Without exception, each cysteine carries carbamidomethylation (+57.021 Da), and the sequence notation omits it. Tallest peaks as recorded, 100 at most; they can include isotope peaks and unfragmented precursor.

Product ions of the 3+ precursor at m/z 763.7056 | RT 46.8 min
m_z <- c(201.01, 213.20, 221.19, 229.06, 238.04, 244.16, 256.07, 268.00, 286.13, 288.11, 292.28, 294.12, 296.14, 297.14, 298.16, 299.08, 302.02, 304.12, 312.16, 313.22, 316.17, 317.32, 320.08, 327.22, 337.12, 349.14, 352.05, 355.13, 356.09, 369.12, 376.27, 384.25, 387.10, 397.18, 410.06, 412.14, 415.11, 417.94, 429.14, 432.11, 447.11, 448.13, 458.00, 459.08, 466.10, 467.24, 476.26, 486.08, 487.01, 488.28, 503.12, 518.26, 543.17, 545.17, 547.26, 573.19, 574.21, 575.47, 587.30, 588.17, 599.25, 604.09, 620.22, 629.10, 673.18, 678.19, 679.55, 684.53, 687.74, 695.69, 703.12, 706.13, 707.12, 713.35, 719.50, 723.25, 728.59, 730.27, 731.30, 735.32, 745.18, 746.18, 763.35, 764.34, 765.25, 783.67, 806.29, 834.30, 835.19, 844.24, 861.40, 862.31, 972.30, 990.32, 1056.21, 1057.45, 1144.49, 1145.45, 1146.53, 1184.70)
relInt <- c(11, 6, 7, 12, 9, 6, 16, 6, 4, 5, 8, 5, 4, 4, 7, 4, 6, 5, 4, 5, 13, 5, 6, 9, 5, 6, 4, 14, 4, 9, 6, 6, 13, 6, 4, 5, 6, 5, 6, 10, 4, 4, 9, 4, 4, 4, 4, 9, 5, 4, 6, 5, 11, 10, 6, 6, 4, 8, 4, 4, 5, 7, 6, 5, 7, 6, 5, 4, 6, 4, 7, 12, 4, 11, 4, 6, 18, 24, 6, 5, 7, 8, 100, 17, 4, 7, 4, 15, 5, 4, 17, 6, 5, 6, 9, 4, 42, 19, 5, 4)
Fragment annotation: 1144.49 y10, 730.27 y6, 728.59 y13^2+, 861.40 y7, 834.30 b8, 387.10 b4, 316.17 b3, 229.06 b2, 706.13 b7 or b14-H2O^2+, 543.17 b6, 201.01 a2, 545.17 y4, 432.11 y3, 369.12 b4-H2O, 486.08 b5, 673.18 y5, 731.30 y6 13C, 862.31 y7 13C, 415.11 y3-NH3, 990.32 y8, 835.19 b8 13C, 304.12 y2
Rank 1: MPSAVGYQPTLAT(-h2o)EMGQLQER [70%]; else MPSAVGYQPTLATE(-h2o)MGQLQER [10%]; else MPSAVGYQPT(-h2o)LATEMGQLQER [5%]
Source protein: ATP synthase subunit beta (atpD, P37809)
Position in protein: 271-291
Protein's organism: Bacillus subtilis
Observed mass: 2288.095 Da

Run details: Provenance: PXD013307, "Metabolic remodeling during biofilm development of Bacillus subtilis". The sample is from Bacillus subtilis subsp. subtilis NCIB 3610 = ATCC 6051 = DSM 10. Sample details: strain: NCIB 3610; material: pellicle biofilm cells; time: 28 h. For digestion, trypsin was used. Fragmented using HCD. MS2 resolution: low (0.5 m/z tolerance).